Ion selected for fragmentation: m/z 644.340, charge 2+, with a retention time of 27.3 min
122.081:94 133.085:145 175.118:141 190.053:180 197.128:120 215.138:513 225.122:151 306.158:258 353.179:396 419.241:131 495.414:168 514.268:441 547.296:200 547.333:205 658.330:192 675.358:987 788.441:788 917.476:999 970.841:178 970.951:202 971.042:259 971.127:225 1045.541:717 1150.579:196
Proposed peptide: EIQEIQQLMR
Reliability: near certain, 99%
Modifications: none | Monoisotopic mass: 1286.6653 Da | Explained intensity: 75% | Backbone bonds with an ion: 8 of 9 | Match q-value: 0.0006 | Protein: Dual specificity phosphatase (SS50377_11212, V6LVH8) | Location: 548-557 | Taxon: Spironucleus salmonicida
Ion assignments: 175.118 (y1), 306.158 (y2), 419.241 (y3), 547.296 (y4), 675.358 (y5), 788.441 (y6), 917.476 (y7), 1045.541 (y8), 658.330 (y5-NH3), 514.268 (y8-H2O++), 225.122 (b2-H2O), 353.179 (b3-H2O), 215.138 (a2)

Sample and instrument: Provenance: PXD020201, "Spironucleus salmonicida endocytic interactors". Source species: Spironucleus salmonicida. Experimental condition: extract: native anti-HA co-immunoprecipitation eluate. Peptides were produced with trypsin as the protease. Instrument for these spectra: Orbitrap Fusion Lumos.